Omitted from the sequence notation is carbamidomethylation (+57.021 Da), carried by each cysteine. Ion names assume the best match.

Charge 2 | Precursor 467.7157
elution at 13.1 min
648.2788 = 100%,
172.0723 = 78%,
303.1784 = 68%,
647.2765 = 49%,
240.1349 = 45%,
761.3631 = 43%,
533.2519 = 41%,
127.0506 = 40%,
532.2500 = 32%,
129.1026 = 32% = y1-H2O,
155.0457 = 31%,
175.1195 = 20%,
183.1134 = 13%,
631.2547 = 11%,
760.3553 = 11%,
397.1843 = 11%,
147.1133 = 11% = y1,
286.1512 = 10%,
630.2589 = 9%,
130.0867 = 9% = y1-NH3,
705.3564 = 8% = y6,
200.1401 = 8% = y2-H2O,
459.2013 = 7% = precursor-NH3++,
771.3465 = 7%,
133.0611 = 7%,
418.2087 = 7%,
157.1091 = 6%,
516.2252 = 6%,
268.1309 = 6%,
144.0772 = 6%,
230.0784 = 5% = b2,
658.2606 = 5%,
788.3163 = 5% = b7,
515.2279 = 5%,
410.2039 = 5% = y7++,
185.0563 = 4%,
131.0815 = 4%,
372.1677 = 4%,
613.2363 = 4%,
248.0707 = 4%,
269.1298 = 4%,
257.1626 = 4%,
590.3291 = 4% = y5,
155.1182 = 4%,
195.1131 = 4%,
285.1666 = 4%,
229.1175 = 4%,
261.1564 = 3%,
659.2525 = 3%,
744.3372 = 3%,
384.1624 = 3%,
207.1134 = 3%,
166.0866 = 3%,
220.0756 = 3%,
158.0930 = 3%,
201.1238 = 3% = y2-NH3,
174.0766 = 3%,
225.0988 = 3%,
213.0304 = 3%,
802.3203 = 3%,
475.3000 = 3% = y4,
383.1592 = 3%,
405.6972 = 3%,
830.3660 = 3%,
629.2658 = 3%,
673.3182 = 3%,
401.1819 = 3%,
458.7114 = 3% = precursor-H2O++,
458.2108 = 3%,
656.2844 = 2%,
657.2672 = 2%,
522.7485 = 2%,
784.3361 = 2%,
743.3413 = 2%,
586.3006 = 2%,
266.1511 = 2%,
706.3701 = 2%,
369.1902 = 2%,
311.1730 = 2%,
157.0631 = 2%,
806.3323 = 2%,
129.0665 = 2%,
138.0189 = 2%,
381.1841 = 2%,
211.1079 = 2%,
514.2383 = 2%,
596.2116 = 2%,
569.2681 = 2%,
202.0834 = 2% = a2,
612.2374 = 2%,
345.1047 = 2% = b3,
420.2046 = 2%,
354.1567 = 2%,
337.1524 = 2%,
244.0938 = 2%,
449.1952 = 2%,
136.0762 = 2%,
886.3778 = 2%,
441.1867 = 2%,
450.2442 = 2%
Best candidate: DNDDRTAK
ID confidence: 55%

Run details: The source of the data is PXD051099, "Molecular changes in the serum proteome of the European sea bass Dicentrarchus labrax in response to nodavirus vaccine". The sample was sourced from Dicentrarchus labrax. Recorded for this sample: material: blood serum. The digestion used trypsin. Mass spectrometer used: Orbitrap Exploris 480.